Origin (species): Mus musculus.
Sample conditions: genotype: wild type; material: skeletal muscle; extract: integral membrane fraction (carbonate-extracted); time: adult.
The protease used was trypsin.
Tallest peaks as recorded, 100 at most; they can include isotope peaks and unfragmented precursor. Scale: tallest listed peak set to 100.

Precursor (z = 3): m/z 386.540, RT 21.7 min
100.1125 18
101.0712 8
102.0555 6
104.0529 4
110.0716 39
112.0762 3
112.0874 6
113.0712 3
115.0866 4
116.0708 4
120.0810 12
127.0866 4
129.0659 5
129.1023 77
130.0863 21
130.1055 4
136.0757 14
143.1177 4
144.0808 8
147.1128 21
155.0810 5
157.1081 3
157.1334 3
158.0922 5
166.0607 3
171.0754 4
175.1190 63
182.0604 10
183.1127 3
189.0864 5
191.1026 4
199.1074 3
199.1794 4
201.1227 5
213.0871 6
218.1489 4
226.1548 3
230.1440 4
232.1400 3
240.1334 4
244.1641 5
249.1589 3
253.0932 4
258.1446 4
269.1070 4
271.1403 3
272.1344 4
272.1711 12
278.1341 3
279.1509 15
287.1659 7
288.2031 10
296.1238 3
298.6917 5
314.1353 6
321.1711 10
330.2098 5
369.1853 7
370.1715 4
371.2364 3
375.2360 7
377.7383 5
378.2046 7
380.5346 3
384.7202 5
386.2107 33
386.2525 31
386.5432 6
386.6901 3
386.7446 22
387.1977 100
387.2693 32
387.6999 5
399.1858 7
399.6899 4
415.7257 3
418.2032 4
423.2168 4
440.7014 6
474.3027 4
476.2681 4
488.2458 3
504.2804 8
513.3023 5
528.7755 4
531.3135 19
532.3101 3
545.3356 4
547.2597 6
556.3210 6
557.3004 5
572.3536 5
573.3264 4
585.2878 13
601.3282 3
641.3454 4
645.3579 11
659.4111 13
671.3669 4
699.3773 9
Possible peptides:
- YRQHPDTLK, probability 0.50
- YRQHPDTIK, probability 0.50
Leucine and isoleucine cannot be told apart here.
Peak assignments (best match):
101.0712  immonium Q
110.0716  immonium H
112.0874  immonium R-NH3
129.1023  y1-H2O
130.0863  y1-NH3
130.1055  y1-H2O isotope
136.0757  immonium Y
147.1128  y1
287.1659  y5++
380.5346  prec-H2O+++
399.1858  b6++
399.6899  b6++ isotope
440.7014  b7-H2O++
476.2681  y4
573.3264  y5
585.2878  b4